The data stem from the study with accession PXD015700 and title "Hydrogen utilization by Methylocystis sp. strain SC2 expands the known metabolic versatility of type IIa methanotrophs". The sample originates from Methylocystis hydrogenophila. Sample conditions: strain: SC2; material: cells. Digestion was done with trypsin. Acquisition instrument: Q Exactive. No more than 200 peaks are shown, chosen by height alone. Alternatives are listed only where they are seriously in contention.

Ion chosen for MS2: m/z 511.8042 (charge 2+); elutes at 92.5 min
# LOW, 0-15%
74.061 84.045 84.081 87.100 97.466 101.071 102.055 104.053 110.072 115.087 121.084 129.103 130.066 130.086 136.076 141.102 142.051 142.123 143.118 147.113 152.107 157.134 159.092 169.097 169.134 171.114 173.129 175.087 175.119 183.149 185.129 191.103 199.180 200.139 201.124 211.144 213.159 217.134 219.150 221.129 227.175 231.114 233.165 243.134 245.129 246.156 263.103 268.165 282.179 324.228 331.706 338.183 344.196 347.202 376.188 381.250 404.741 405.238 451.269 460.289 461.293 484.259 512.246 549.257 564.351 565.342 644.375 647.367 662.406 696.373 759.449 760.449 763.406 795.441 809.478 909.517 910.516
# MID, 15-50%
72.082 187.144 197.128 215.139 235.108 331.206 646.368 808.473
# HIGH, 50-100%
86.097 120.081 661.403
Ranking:
* LTFPLLYR (confidence 99%)
Theoretical neutral mass: 1021.5961 Da | Precursor mass error: -2.2 ppm | Backbone bonds with an ion: 7 of 7 | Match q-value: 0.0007 | Order not shown by the fragments: none
Ions assigned:
* 86.097 = immonium L/I
* 120.081 = immonium F
* 661.403 = y(5)
* 331.206 = y(5)^2
* 808.473 = y(6)
* 215.139 = b(2)
* 197.128 = b(2)-H2O
* 187.144 = a(2)
* 662.406 = y(5) M+1
* 175.119 = y(1)
* 564.351 = y(4)
* 199.180 = internal LL-CO
* 909.517 = y(7)
* 451.269 = y(3)
* 809.478 = y(6) M+1
* 331.706 = y(5)^2 M+1
* 74.061 = immonium T
* 227.175 = internal LL
* 344.196 = b(3)-H2O
* 404.741 = y(6)^2
* 183.149 = internal PL-CO
* 245.129 = internal FP
* 136.076 = immonium Y
* 910.516 = y(7) M+1
* 87.100 = immonium L/I M+1
* 338.183 = y(2)
* 217.134 = internal FP-CO
* 211.144 = internal PL
* 644.375 = y(5)-NH3
* 324.228 = internal PLL
* 121.084 = immonium F M+1